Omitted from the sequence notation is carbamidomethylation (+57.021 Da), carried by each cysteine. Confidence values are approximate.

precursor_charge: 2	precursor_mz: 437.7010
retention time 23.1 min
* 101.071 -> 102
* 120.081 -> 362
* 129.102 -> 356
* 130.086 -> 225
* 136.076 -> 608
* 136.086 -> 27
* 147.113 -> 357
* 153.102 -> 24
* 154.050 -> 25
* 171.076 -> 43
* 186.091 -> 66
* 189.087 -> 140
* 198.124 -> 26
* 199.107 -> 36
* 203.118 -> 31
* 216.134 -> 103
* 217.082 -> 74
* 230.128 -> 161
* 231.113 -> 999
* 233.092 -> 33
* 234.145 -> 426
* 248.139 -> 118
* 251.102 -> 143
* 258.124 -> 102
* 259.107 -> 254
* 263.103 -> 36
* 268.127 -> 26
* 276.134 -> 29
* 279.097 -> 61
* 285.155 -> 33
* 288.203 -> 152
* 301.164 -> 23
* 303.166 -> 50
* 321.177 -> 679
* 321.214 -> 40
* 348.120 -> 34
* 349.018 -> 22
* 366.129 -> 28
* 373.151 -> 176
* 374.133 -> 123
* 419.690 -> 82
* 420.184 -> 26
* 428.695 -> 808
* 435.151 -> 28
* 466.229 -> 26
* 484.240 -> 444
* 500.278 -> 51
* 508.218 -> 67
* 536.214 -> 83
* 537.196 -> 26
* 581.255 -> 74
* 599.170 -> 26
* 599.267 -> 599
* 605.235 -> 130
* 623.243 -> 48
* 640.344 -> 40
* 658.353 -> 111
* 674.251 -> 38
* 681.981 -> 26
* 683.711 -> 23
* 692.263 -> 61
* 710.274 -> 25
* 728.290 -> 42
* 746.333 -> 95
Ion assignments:
147.113  y1
234.145  y2
321.177  y3
484.240  y4
599.267  y5
746.333  y6
276.134  b2
728.290  b6
129.102  y1-H2O
130.086  y1-NH3
216.134  y2-H2O
303.166  y3-H2O
466.229  y4-H2O
581.255  y5-H2O
258.124  b2-H2O
259.107  b2-NH3
373.151  b3-H2O
374.133  b3-NH3
536.214  b4-H2O
537.196  b4-NH3
623.243  b5-H2O
710.274  b6-H2O
101.071  a1
248.139  a2
428.695  prec-H2O++
233.092  internal YS-H2O
251.102  internal YS
263.103  internal FD
279.097  internal DY
348.120  internal DYS-H2O
366.129  internal DYS
120.081  F immonium
136.076  Y immonium
Putative peptide: QFDYSSK, probability 0.99
Mods: none | Molecular formula: C39H55N9O14 | Calculated monoisotopic mass: 873.3868 Da | Share of listed intensity explained: 72% | Bond coverage: 6 of 6 | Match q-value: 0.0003 | Protein's organism: Marchantia polymorpha | Order taken from the database: none

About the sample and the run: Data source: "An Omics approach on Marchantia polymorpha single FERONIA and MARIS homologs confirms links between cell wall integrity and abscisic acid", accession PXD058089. Taxon: Marchantia polymorpha. enzyme=trypsin. Which instrument and fragmentation? Q Exactive Plus and HCD.